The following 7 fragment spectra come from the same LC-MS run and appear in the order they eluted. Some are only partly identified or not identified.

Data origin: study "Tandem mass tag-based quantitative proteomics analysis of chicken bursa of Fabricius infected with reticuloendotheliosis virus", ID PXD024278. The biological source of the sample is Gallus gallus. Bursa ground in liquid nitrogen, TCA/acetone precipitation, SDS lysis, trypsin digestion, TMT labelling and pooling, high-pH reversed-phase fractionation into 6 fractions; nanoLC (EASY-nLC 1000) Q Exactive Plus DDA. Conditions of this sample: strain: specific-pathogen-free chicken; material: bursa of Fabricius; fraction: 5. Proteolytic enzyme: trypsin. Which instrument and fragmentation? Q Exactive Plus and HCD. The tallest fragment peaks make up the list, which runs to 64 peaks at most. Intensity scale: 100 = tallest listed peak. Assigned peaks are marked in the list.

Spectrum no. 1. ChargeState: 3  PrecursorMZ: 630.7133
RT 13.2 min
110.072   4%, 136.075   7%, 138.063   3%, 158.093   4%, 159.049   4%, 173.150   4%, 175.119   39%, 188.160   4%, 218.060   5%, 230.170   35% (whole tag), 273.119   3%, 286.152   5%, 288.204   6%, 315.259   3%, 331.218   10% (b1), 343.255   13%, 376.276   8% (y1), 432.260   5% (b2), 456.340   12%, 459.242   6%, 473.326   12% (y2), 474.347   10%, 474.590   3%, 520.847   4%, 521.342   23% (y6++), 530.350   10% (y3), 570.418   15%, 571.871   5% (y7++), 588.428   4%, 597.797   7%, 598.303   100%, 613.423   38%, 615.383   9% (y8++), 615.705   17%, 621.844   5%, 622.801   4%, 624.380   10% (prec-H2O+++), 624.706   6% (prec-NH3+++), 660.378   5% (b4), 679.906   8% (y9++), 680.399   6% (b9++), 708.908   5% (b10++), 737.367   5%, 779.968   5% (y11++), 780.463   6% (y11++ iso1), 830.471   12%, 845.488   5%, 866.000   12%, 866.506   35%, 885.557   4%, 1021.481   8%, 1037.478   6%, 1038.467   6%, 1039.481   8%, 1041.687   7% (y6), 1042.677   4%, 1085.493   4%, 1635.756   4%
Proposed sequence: [TMT6plex]-TTVESTPGK[TMT6plex]GPK[TMT6plex] picked at isotope +1 (99%)

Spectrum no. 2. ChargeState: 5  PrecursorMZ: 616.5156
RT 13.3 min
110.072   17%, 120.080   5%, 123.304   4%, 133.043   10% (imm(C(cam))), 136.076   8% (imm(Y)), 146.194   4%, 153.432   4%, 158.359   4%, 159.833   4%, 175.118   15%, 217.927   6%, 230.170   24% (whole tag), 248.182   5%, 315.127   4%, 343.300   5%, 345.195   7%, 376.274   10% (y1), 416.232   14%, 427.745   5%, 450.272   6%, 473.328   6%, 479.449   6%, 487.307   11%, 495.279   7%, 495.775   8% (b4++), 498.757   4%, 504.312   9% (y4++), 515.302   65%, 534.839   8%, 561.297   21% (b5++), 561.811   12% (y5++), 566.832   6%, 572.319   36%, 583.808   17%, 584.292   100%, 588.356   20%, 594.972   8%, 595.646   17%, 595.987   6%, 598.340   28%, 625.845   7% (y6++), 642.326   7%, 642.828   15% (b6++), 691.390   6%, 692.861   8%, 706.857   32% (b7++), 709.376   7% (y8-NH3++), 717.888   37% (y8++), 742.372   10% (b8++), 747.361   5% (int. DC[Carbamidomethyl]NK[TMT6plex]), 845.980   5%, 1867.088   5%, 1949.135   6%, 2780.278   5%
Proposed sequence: [TMT6plex]-K[TMT6plex]ENC[Carbamidomethyl]MYQAC[Carbamidomethyl]PSQDC[Carbamidomethyl]NK[TMT6plex]K[TMT6plex] picked at isotope +1 (99%)

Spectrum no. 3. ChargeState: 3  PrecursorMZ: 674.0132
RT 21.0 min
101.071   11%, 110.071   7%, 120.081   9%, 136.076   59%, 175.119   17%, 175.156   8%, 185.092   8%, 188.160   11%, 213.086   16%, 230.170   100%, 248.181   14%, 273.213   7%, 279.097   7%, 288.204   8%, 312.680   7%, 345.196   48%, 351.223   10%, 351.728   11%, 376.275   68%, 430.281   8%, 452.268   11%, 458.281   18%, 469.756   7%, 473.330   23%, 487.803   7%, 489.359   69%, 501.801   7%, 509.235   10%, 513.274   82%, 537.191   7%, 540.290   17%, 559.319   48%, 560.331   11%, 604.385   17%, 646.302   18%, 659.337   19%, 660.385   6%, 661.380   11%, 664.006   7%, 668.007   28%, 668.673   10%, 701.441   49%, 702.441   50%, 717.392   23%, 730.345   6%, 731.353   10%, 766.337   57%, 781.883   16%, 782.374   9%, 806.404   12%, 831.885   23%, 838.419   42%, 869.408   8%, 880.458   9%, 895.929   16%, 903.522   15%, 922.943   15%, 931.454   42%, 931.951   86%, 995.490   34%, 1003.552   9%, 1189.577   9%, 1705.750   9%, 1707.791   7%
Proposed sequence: no confident match

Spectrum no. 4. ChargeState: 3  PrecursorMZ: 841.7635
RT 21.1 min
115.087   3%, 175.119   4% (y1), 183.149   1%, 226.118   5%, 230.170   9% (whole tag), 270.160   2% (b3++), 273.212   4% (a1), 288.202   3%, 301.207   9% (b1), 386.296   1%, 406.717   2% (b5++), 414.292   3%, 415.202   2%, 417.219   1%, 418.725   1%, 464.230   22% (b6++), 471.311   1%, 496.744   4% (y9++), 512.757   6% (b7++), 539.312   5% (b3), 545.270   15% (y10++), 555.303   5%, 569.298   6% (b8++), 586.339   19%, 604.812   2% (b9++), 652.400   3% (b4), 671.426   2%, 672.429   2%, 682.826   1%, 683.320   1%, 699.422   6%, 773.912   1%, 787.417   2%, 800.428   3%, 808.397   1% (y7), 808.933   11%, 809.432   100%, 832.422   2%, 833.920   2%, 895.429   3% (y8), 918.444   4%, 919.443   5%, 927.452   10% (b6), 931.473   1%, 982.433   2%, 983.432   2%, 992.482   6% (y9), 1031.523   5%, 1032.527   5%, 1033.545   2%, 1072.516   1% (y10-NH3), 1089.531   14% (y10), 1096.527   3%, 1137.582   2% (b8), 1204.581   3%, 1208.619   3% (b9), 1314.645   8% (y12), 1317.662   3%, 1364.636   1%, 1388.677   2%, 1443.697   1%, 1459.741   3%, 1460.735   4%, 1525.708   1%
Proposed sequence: [TMT6plex]-ATHLC[Carbamidomethyl]DPLAPQPPSSTTLAC[Carbamidomethyl]R picked at isotope +1 (99%)

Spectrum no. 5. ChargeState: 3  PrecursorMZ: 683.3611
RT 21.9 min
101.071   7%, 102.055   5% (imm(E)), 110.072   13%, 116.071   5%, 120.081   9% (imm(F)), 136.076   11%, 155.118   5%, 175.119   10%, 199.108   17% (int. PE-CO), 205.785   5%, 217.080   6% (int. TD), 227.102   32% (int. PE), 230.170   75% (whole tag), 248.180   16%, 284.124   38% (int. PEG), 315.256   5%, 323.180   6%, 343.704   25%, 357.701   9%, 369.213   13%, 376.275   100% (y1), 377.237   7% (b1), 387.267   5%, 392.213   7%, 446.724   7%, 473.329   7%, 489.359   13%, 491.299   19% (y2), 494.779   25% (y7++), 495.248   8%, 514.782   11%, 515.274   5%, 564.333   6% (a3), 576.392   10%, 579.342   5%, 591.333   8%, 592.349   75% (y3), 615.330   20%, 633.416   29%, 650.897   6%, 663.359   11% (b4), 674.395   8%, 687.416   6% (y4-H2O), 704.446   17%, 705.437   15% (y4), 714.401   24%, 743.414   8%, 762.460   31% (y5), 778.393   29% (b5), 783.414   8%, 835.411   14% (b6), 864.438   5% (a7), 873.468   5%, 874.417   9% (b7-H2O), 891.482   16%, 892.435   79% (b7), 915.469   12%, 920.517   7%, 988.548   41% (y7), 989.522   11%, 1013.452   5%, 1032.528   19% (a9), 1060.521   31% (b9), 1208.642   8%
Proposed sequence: [TMT6plex]-FNTAN[Deamidated]GGPAPEGITDK[TMT6plex] (98%)

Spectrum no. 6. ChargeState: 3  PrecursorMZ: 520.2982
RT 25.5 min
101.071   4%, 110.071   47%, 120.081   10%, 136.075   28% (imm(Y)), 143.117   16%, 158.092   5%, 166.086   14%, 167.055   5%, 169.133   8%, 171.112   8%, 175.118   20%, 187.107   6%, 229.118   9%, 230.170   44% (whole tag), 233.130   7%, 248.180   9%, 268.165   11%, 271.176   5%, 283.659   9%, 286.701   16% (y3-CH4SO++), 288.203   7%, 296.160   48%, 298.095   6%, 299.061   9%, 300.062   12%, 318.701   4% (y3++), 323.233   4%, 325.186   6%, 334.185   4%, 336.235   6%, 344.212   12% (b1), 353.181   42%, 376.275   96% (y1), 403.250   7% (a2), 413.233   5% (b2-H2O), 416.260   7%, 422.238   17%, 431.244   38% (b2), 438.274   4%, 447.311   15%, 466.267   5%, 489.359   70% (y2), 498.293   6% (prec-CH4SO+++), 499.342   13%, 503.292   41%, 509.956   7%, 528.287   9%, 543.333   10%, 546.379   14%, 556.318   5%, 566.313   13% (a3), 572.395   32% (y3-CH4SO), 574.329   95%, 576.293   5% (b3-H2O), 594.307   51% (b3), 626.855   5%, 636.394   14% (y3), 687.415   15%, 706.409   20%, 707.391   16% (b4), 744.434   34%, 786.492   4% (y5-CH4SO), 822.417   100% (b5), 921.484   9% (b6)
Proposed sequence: [TMT6plex]-NSYLDVM[Oxidation]LK[TMT6plex] picked at isotope +2 (99%)

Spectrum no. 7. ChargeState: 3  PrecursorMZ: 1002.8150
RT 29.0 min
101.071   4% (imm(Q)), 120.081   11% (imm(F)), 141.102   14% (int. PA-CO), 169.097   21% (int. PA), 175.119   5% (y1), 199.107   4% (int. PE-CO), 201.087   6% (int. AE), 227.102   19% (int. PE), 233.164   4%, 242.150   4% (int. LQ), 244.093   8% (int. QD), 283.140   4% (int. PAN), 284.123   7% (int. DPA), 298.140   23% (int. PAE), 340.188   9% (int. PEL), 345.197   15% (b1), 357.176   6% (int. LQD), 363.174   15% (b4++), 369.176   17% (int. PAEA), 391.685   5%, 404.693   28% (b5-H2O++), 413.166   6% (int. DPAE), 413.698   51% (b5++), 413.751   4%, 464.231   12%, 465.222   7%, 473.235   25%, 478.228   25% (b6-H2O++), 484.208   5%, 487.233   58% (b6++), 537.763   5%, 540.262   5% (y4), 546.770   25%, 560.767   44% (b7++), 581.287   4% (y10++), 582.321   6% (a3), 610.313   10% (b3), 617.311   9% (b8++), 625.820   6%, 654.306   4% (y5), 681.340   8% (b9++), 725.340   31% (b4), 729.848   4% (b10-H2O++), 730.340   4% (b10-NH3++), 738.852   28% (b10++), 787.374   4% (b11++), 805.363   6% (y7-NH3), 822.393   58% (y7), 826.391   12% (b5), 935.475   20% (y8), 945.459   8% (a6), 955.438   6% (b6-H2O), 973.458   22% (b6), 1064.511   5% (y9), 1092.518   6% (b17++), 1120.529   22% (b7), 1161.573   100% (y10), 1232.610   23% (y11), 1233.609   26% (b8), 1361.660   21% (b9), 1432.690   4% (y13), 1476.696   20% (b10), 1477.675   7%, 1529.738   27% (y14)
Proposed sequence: [TMT6plex]-DQHDTFFLQDPAEAPELPANYMAR picked at isotope +1 (99%)